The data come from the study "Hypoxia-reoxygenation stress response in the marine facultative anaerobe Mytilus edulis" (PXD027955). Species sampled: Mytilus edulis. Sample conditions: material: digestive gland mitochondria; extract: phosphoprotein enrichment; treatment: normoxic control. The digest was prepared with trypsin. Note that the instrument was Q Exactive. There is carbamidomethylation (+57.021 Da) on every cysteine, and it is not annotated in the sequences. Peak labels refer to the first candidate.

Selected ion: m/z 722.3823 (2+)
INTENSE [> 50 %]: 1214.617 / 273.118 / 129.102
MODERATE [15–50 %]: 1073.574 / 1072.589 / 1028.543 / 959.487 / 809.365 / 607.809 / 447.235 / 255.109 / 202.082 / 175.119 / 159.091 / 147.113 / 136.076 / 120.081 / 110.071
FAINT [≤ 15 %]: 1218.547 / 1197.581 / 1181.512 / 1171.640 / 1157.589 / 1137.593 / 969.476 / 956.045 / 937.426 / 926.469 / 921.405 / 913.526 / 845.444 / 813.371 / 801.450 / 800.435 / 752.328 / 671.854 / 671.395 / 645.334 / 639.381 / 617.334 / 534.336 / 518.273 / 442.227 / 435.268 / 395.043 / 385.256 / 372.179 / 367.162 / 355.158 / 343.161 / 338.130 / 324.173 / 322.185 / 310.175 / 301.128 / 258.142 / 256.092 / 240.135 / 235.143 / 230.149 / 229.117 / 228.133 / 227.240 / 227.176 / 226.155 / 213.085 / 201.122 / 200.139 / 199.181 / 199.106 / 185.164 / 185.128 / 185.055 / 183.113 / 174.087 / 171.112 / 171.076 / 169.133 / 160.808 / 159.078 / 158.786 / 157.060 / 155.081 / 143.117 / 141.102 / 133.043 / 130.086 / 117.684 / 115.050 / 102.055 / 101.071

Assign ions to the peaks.
Imm-E at 102.055, Imm-H at 110.071, Imm-F at 120.081, y1 at 175.119, b2 at 230.149, y2 at 322.185, y3 at 435.268, y4 at 534.336, y10²⁺ at 607.809, y5 at 671.395, y11²⁺ at 671.854, y6 at 800.435, y7 at 913.526, y8 at 1028.543, y9 at 1157.589, y10-NH3 at 1197.581, y10 at 1214.617

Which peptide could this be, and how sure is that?
TKGEDLEHVLFR [very strong]

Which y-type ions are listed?
y1, y2, y3, y4, y5, y6, y7, y8, y9, y10 and y11.

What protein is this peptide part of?
Phosphoacetylglucosamine mutase (MEDL_64208, A0A8S3VCR9), residues 82 to 93.

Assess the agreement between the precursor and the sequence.
The computed m/z is 722.3832; the error is therefore -1.2 ppm.

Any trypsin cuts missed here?
1, located after K2.